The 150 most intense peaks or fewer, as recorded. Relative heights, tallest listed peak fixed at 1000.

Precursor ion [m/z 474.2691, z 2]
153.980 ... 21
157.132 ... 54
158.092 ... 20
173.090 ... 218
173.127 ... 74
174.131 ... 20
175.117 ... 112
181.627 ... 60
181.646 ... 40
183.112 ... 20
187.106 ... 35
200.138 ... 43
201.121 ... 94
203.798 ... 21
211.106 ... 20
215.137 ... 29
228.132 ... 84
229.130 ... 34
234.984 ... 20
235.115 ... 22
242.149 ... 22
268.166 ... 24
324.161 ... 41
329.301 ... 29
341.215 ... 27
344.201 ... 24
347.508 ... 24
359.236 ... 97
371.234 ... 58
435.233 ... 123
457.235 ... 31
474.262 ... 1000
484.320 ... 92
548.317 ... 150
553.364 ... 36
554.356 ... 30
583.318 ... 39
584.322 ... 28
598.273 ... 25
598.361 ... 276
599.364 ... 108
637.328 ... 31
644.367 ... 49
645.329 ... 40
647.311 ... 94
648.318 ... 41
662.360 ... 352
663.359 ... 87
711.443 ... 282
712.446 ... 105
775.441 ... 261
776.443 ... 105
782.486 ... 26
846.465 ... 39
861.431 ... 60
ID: TALNLLM[Oxidation]R 99%
Elemental formula: C40H74N12O12S; Monoisotopic mass: 946.5270 Da; Mass error: -3.5 ppm; Explained intensity: 71%; Bonds covered: 5 of 7; Protein: FAS1 domain-containing protein YLR001C (YLR001C, Q07895); Location: 523-530; Measured neutral mass: 946.524 Da; Stretches of unproven order: T1-A2, L6-M7
Matched peaks:
y1-NH3 158.092
b2 173.090
y1 175.117
b3-H2O 268.166
int. LNL 341.215
y3-CH4SO 371.234
y3 435.233
p++ 474.262
y4-CH4SO 484.320
y4 548.317
y5-CH4SO 598.361
y5-CH4SO iso1 599.364
y5-NH3 645.329
y5 662.360
y5 iso1 663.359
y6-CH4SO 711.443
y6-CH4SO iso1 712.446
y6 775.441
y6 iso1 776.443
y7-CH4SO 782.486

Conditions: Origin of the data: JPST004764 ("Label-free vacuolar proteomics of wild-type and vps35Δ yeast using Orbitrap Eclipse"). The sample was prepared from Saccharomyces cerevisiae. Sample conditions: strain: BY4741; material: isolated vacuoles; genotype: vps35 deletion; time: stationary phase. Peptides were produced with trypsin as the protease. Which instrument and fragmentation? Orbitrap Eclipse and HCD.